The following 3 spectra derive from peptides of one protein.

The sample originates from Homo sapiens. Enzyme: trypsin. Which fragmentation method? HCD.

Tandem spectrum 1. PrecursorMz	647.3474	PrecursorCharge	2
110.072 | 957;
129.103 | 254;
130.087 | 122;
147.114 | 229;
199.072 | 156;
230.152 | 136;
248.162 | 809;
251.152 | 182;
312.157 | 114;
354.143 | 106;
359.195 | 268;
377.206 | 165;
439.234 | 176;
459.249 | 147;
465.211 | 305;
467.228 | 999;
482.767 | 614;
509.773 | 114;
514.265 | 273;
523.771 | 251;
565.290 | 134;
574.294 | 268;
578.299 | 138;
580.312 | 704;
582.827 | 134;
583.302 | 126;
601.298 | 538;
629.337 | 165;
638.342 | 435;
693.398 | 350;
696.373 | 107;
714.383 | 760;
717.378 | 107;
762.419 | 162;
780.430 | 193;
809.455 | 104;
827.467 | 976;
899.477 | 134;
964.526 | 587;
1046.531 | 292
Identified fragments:
147.11: y1 +K
248.16: y2 +T
377.21: y3 +E
514.27: y4 +H
601.30: y5 +S
714.38: y6 +L
827.47: y7 +L
964.53: y8 +H
482.77: y8^2
582.83: y10^2 +SL
467.23: b4
580.31: b5 +L
693.40: b6 +L
780.43: b7 +S
459.25: b8^2 +H
1046.53: b9 +E
523.77: b9^2
574.29: b10^2 +T
129.10: y1-H2O
130.09: y1-NH3
230.15: y2-H2O
359.20: y3-H2O
696.37: y6-H2O
809.46: y7-H2O
199.07: b2-H2O
312.16: b3-H2O
762.42: b7-H2O
899.48: b8-H2O
565.29: b10-H2O^2
439.23: a4
638.34: prec-H2O^2
251.15: internal LH
354.14: internal SHE
110.07: immonium H
Match: (ac)-SSLHLLSHETK - 0.99

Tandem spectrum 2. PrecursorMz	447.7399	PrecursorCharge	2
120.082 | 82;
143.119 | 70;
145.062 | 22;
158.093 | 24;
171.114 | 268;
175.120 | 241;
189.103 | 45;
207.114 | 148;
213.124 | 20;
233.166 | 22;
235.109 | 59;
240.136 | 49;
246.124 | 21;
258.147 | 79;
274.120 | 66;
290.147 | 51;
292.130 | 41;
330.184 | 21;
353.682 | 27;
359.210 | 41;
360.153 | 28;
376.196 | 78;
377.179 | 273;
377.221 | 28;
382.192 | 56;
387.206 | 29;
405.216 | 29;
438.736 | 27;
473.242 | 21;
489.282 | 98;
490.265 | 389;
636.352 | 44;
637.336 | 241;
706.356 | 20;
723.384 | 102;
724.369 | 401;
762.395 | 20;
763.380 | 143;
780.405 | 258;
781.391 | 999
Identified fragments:
175.12: y1 +R
290.15: y2 +N(deam)
377.18: y3 +S
490.27: y4 +L
637.34: y5 +F
724.37: y6 +S
781.39: y7 +G
171.11: b2 +IG
258.15: b3 +S
405.22: b4 +F
158.09: y1-NH3
360.15: y3-NH3
473.24: y4-NH3
706.36: y6-H2O
353.68: y6-H2O^2
763.38: y7-H2O
382.19: y7-H2O^2
240.14: b3-H2O
387.21: b4-H2O
143.12: a2
377.22: a4
438.74: prec-H2O^2
145.06: internal GS
207.11: internal SF-CO
235.11: internal SF
274.12: internal GSF-H2O
292.13: internal GSF
120.08: immonium F
Match: IGSFLSN(deam)R - 0.99

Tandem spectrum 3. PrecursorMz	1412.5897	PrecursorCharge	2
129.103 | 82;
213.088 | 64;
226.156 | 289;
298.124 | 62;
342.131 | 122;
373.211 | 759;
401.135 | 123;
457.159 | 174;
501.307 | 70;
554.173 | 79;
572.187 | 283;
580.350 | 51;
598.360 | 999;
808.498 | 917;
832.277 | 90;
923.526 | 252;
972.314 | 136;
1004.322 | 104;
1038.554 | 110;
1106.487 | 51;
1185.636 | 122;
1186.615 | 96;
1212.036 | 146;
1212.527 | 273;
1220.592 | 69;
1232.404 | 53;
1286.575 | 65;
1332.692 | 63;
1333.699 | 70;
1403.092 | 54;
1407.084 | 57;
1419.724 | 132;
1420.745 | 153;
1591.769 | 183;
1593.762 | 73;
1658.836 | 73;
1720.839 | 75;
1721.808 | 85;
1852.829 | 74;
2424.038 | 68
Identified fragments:
373.21: y3 +PEK
501.31: y4 +K
598.36: y5 +P
808.50: y7 +PI
923.53: y8 +D
1038.55: y9 +D
1332.69: y11 +FF
1419.72: y12 +S
1591.77: y14 +GD
129.10: y1-H2O
580.35: y5-H2O
213.09: internal PD
226.16: internal PK
342.13: internal PDE
457.16: internal PDED
572.19: internal PDEDD
1333.70: y11+i
Match: AGLC(cam)PDEDDMEGDSFFDDPIPKPEK - 0.90

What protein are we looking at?
Centrosomal protein 43 (CEP43, O95684).

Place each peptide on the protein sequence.
SSLHLLSHETK (215-225), IGSFLSNR (226-233), AGLCPDEDDMEGDSFFDDPIPKPEK (241-265).

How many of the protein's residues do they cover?
11% (44 of 399 residues).